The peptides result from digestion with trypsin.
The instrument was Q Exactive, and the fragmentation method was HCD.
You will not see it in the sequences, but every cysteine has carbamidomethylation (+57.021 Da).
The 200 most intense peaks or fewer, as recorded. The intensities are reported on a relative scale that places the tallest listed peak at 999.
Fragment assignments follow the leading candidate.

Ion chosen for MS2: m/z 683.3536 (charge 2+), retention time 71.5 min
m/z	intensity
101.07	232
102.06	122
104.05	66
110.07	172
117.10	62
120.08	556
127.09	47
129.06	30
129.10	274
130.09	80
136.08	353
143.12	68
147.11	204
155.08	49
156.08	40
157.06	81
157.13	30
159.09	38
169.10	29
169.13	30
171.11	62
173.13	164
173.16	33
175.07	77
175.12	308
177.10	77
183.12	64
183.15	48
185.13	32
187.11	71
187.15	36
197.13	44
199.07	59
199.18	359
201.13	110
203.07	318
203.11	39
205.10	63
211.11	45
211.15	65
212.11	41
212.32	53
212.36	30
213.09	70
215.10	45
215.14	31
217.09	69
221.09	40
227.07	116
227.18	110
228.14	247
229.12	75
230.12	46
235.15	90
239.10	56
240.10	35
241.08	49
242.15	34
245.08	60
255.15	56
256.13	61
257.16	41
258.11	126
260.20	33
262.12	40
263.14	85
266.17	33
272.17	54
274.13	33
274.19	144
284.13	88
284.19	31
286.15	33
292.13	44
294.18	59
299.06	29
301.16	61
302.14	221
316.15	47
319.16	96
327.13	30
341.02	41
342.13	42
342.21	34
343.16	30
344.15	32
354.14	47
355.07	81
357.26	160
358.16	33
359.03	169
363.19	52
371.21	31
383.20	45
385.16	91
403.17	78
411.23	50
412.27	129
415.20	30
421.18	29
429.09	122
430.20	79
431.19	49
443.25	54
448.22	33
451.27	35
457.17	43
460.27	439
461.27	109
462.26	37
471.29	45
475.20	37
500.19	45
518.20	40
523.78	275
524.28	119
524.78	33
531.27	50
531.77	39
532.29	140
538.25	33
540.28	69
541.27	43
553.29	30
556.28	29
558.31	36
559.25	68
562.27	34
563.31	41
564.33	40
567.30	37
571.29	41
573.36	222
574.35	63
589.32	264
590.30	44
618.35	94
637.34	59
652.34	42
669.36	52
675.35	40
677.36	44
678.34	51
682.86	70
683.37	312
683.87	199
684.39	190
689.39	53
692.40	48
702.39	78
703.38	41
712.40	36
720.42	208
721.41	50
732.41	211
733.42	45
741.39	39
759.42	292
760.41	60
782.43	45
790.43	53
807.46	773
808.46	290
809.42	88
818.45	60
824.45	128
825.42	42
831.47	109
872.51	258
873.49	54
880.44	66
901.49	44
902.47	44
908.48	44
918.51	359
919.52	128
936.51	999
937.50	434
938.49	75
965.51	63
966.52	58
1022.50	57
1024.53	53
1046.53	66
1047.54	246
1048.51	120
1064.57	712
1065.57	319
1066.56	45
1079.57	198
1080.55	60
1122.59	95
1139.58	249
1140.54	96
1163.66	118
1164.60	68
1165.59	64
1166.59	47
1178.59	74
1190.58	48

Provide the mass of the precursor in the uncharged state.
The m/z less the proton mass (1.00728), all multiplied by 2, is 1364.693 Da.

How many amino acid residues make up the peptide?
Peptide length = 11 residues.

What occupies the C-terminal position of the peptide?
The residue is arginine (R).

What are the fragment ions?
175.12 y1, 274.19 y2, 460.27 y3, 573.36 y4, 720.42 y5, 807.46 y6, 936.51 y7, 1064.57 y8, 203.07 b2, 430.20 b4, 559.25 b5, 257.16 y2-NH3, 443.25 y3-NH3, 790.43 y6-NH3, 1047.54 y8-NH3, 523.78 y8-H2O++, 284.13 b3-H2O, 175.07 a2, 101.07 imm. Q, 102.06 imm. E, 120.08 imm. F, 159.09 imm. W, 461.27 y3 isotope, 524.28 y8-H2O++ isotope, 808.46 y6 isotope, 937.50 y7 isotope, 1065.57 y8 isotope

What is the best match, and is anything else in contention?
SDVQESFIWVR
Reliability: 99%

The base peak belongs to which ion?
At m/z 936.51: y7, corresponding to the last 7 residues (ESFIWVR), charge 1+.

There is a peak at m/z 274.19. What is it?
m/z 274.19 represents y2, namely the last 2 residues (VR), charge 1+.

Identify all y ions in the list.
y1, y2, y3, y4, y5, y6, y7 and y8.

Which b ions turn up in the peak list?
b2, b4 and b5.